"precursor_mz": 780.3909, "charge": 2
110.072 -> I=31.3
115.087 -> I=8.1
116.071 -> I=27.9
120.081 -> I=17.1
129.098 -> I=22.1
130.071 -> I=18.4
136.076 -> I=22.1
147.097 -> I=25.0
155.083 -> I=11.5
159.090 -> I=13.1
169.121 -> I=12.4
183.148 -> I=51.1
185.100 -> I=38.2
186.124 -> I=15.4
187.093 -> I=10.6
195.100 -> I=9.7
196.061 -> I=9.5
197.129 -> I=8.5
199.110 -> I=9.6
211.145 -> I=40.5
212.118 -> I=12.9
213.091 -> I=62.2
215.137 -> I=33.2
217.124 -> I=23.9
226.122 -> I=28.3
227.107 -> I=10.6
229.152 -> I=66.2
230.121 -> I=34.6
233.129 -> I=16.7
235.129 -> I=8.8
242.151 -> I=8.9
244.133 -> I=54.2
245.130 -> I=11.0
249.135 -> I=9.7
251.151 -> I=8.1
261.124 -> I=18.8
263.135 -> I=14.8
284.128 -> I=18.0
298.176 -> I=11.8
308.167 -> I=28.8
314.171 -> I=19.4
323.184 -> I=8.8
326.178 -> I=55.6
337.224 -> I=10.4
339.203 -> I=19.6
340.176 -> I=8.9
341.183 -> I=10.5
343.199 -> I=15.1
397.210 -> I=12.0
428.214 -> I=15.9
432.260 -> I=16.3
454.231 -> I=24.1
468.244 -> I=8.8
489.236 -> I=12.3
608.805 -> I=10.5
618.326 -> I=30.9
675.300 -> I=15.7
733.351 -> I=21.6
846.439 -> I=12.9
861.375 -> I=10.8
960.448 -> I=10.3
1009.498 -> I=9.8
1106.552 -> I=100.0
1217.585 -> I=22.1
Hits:
* DPIQPYIDGEWVK, 0.99
Modifications: none
Chemical formula: C73H106N16O22
Intensity explained: 30%
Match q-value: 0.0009
Protein: Cytosol non-specific dipeptidase (pepD, P15288)
Residues: 94-106
Neutral mass: 1558.767 Da
Residues whose order the peaks leave open: D1-Q4, G9-E10, W11-K13
Labelled peaks:
110.072 -> I=31.3 n/a
115.087 -> I=8.1 n/a
116.071 -> I=27.9 n/a
120.081 -> I=17.1 n/a
129.098 -> I=22.1 n/a
130.071 -> I=18.4 n/a
136.076 -> I=22.1 Y immonium
147.097 -> I=25.0 n/a
155.083 -> I=11.5 n/a
159.090 -> I=13.1 W immonium
169.121 -> I=12.4 n/a
183.148 -> I=51.1 n/a
185.100 -> I=38.2 n/a
186.124 -> I=15.4 n/a
187.093 -> I=10.6 n/a
195.100 -> I=9.7 n/a
196.061 -> I=9.5 n/a
197.129 -> I=8.5 n/a
199.110 -> I=9.6 n/a
211.145 -> I=40.5 n/a
212.118 -> I=12.9 n/a
213.091 -> I=62.2 n/a
215.137 -> I=33.2 n/a
217.124 -> I=23.9 n/a
226.122 -> I=28.3 n/a
227.107 -> I=10.6 n/a
229.152 -> I=66.2 y2-NH3
230.121 -> I=34.6 n/a
233.129 -> I=16.7 n/a
235.129 -> I=8.8 n/a
242.151 -> I=8.9 n/a
244.133 -> I=54.2 n/a
245.130 -> I=11.0 n/a
249.135 -> I=9.7 n/a
251.151 -> I=8.1 n/a
261.124 -> I=18.8 n/a
263.135 -> I=14.8 n/a
284.128 -> I=18.0 n/a
298.176 -> I=11.8 a3
308.167 -> I=28.8 n/a
314.171 -> I=19.4 n/a
323.184 -> I=8.8 n/a
326.178 -> I=55.6 n/a
337.224 -> I=10.4 n/a
339.203 -> I=19.6 PIQ internal
340.176 -> I=8.9 n/a
341.183 -> I=10.5 n/a
343.199 -> I=15.1 n/a
397.210 -> I=12.0 n/a
428.214 -> I=15.9 n/a
432.260 -> I=16.3 y3
454.231 -> I=24.1 b4
468.244 -> I=8.8 n/a
489.236 -> I=12.3 PYID internal
608.805 -> I=10.5 y10-H2O^2
618.326 -> I=30.9 y5
675.300 -> I=15.7 PYIDGE internal
733.351 -> I=21.6 y6
846.439 -> I=12.9 y7
861.375 -> I=10.8 n/a
960.448 -> I=10.3 n/a
1009.498 -> I=9.8 y8
1106.552 -> I=100.0 y9
1217.585 -> I=22.1 y10-NH3

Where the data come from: Lysis at 99 °C in method-specific buffer, TCA precipitation, acetone washes, urea resuspension, FASP trypsin digestion, C18 desalting; nanoLC on PepMap C18 (98 min gradient), Q Exactive HF, DDA top-20 HCD. The proteins had been digested by trypsin. Measurements were performed with Q Exactive HF as the instrument.